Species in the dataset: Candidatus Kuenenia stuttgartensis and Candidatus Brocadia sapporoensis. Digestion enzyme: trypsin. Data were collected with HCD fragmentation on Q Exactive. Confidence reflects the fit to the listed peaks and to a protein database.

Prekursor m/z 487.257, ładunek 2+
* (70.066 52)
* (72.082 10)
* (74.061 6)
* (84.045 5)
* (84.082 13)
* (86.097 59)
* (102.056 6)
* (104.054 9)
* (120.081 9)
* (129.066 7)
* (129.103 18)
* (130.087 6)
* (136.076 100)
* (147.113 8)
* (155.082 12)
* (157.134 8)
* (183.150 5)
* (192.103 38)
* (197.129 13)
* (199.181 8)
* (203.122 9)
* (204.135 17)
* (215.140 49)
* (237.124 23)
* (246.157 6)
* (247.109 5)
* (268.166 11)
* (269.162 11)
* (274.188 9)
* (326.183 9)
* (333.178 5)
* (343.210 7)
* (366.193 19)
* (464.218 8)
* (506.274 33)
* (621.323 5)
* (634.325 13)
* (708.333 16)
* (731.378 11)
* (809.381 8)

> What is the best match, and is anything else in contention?
EIPGIMEGK
Chance of being right: 0.99

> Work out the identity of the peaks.
70.07  imm P
84.05  imm E-H2O
84.08  imm K-NH3
86.10  imm L/I
102.06  a1
104.05  imm M
129.10  y1-H2O
130.09  y1-NH3
147.11  y1
155.08  int(PG)
204.14  y2
215.14  a2
268.17  int(IPG)
333.18  y3
366.19  y7^2+
464.22  y4
634.33  y6
731.38  y7
809.38  b8-H2O

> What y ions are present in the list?
y1, y2, y3, y4, y6 and y7.

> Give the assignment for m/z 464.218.
m/z 464.218 is labelled y4, which refers to the last 4 residues (MEGK), charge 1+.